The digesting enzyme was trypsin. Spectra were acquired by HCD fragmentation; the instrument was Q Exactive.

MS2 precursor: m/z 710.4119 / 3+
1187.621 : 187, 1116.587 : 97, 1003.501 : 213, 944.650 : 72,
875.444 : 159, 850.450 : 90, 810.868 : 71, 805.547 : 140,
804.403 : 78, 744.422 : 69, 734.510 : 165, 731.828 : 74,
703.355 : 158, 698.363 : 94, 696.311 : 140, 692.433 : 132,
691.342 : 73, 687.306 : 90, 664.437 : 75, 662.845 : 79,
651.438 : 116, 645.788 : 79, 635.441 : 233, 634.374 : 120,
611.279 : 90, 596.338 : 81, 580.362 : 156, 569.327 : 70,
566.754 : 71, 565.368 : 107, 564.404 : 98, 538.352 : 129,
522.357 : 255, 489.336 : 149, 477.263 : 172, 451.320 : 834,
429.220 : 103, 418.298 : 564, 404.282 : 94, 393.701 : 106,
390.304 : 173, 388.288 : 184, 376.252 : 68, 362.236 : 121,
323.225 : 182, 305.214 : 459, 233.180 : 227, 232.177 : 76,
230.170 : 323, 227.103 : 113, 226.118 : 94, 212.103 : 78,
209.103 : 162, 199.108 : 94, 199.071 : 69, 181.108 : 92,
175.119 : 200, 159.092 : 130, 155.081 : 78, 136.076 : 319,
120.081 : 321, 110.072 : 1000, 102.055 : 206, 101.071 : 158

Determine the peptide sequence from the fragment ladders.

Precursor m/z 710.4119, charge 3+, neutral mass 2128.214 Da.

y ladder (C-terminus first), start = water + proton (19.018):
y1 451.320: +432.302 = K(+304.21)
y2 522.357: +71.037 = A
y3 635.441: +113.084 = L/I
y4 734.510: +99.069 = V
y5 805.547: +71.037 = A
Gap between the last y ion and the whole peptide (MH+): 1323.67 = residues not identified by this step

The b series is read from the N-terminus and starts from a proton (1.007):
b1 362.236: +361.229 = G with the terminal +304.21
b(n) 703.355: +341.119 = residues not identified by this step
b(n) 804.403: +101.048 = T
b(n) 875.444: +71.041 = A
b(n) 1003.501: +128.057 = Q
b(n) 1116.587: +113.086 = L/I
b(n) 1187.621: +71.034 = A

Between the cleavages of b 1187.621 and y 805.547, by the precursor mass: 137.06 = H

The steps fix [TMTpro]-G<gap 341.119>TAQLAHAVLAK[TMTpro], where a mass stands for residues that they leave open. Mass does not tell L from I, so L stands for either.

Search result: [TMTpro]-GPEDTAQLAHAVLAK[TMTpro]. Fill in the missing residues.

341.119 Da is PED, whose residues add up to 341.122.
Total: 2128.214 Da calculated, 2128.214 Da from the precursor.

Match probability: 0.99
Matched peaks: [(110.072, "immonium H"), (451.320, "y1"), (305.214, "tag ion"), (522.357, "y2"), (635.441, "y3"), (1003.501, "b7"), (102.055, "immonium E"), (1187.621, "b9"), (734.510, "y4"), (875.444, "b6"), (101.071, "immonium Q"), (703.355, "b4"), (805.547, "y5"), (362.236, "b1"), (1116.587, "b8"), (698.363, "b11++"), (662.845, "b10++"), (804.403, "b5")]